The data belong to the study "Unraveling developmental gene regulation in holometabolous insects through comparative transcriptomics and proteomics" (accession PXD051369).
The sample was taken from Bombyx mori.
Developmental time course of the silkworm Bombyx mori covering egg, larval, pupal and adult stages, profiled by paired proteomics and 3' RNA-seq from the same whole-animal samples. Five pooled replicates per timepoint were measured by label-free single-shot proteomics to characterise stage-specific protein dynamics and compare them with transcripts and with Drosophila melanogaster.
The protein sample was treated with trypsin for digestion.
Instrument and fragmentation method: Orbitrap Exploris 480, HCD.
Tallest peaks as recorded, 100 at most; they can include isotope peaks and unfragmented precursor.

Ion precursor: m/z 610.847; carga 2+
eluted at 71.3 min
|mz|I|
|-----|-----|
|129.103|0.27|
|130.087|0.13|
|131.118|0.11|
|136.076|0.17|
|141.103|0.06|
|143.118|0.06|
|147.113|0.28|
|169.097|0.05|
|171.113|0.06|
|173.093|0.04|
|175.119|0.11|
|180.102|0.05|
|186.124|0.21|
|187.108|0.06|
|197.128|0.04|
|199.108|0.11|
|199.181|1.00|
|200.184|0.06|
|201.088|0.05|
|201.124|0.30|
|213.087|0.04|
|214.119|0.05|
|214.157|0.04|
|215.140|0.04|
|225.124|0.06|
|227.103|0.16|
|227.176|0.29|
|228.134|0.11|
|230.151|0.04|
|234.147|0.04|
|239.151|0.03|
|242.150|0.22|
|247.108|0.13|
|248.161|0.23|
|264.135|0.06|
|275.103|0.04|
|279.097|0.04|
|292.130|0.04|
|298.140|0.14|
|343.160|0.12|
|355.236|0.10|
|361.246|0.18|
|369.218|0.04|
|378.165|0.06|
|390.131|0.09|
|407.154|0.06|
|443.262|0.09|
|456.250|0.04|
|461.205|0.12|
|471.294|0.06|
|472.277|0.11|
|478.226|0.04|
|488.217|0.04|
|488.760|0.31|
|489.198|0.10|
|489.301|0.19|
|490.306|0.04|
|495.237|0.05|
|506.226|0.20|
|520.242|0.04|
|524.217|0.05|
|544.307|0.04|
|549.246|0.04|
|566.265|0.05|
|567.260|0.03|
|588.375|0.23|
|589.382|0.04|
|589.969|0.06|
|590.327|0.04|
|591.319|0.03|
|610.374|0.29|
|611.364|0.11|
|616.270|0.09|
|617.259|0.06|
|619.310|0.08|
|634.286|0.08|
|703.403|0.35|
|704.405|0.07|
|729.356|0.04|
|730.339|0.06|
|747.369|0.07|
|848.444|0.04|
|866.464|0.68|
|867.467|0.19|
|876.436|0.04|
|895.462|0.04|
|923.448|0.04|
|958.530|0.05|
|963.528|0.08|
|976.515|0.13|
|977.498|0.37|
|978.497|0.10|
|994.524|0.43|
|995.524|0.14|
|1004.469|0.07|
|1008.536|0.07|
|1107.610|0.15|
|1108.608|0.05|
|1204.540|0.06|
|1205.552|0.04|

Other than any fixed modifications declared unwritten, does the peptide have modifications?
Nope.

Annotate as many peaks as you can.
147.113 [y1 +K], 248.161 [y2 +T], 361.246 [y3 +I], 489.301 [y4 +Q], 588.375 [y5 +V], 703.403 [y6 +D], 866.464 [y7 +Y], 994.524 [y8 +Q], 1107.610 [y9 +L], 227.176 [b2 +IL], 355.236 [b3 +Q], 129.103 [y1-H2O], 130.087 [y1-NH3], 230.151 [y2-H2O], 471.294 [y4-H2O], 472.277 [y4-NH3], 976.515 [y8-H2O], 977.498 [y8-NH3], 488.760 [y8-H2O++], 199.181 [a2], 197.128 [int(IT-H2O)], 214.157 [int(LQ-CO)], 215.140 [int(IT)], 228.134 [int(VQ)], 242.150 [int(LQ)], 264.135 [int(QY-CO)], 279.097 [int(YD)], 292.130 [int(QY)], 343.160 [int(DVQ)], 378.165 [int(YDV)], 456.250 [int(DVQI)], 506.226 [int(QYDV)], 520.242 [int(LQYD)], 136.076 [immonium Y], 200.184 [a2 iso1], 490.306 [y4 iso1], 589.382 [y5 iso1], 704.405 [y6 iso1], 867.467 [y7 iso1], 978.497 [y8-NH3 iso1], 995.524 [y8 iso1], 1108.608 [y9 iso1]

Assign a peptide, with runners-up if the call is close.
ILQYDVQITK (confidence 99%)

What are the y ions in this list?
y1, y2, y3, y4, y5, y6, y7, y8 and y9.

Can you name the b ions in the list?
b2 and b3.